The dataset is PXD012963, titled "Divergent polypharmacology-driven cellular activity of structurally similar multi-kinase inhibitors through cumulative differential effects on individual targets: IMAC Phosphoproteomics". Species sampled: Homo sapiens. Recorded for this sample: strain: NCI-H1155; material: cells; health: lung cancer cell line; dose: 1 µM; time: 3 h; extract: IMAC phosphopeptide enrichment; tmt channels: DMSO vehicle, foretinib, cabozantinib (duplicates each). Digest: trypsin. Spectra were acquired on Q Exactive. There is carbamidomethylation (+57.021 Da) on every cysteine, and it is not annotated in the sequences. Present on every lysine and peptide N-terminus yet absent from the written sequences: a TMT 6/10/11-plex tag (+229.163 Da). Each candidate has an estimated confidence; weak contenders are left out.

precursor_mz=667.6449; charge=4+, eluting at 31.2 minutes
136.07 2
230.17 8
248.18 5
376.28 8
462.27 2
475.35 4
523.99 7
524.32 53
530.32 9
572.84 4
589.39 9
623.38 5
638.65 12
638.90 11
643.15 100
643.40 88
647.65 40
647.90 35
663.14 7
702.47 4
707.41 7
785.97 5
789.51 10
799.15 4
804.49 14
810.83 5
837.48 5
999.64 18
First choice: EVKAEEKS[Phospho]PISINVK
Conf.: 0.99
Other candidates: none close
Molecular formula: C105[13C]16H208N23[15N]4O36P; Share of listed intensity explained: 55%; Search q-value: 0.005; Protein's organism: Homo sapiens; Measured neutral mass: 2666.550 Da; Residues whose order the peaks leave open: E1-E6, K7-S8, P9-I10
Peak annotations: 230.17 -> tag ion, 376.28 -> y1, 475.35 -> y2, 572.84 -> b6^2, 589.39 -> y3, 643.15 -> precursor-H3PO4^4, 643.40 -> precursor-H3PO4^4 13C, 663.14 -> precursor-H2O^4, 702.47 -> y4, 785.97 -> b8-H3PO4^2, 789.51 -> y5, 999.64 -> y7